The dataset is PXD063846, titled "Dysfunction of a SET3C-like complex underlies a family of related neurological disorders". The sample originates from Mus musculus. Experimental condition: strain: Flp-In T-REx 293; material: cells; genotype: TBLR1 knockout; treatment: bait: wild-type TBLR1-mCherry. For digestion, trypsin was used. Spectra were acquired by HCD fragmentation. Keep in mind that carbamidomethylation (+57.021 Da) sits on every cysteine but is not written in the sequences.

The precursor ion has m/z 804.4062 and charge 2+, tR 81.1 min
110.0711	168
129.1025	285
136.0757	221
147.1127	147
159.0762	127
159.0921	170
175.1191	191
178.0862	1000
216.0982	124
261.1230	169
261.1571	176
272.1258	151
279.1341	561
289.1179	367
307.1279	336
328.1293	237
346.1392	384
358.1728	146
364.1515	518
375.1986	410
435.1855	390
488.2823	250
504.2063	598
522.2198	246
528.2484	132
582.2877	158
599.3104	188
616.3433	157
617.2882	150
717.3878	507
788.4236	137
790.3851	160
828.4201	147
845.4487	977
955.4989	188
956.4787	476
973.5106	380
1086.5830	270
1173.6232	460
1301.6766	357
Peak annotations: 147.1127 (y1) | 261.1571 (y2) | 375.1986 (y3) | 488.2823 (y4) | 616.3433 (y5) | 717.3878 (y6) | 788.4236 (y7) | 845.4487 (y8) | 973.5106 (y9) | 1086.5830 (y10) | 1173.6232 (y11) | 1301.6766 (y13) | 307.1279 (b2) | 364.1515 (b3) | 435.1855 (b4) | 522.2198 (b5) | 129.1025 (y1-H2O) | 358.1728 (y3-NH3) | 599.3104 (y5-NH3) | 828.4201 (y8-NH3) | 955.4989 (y9-H2O) | 956.4787 (y9-NH3) | 289.1179 (b2-H2O) | 346.1392 (b3-H2O) | 504.2063 (b5-H2O) | 617.2882 (b6-H2O) | 178.0862 (a1) | 279.1341 (a2) | 159.0762 (internal TG) | 216.0982 (internal GAS) | 136.0757 (imm(Y))
Putative peptide: (+42.01)-YTGASLQGATQLNNK [0.90]
Precursor error: +1.7 ppm; Protein match: Histone deacetylase 3 (Hdac3, O88895); Protein positions: 107-121; Protein's organism: Mus musculus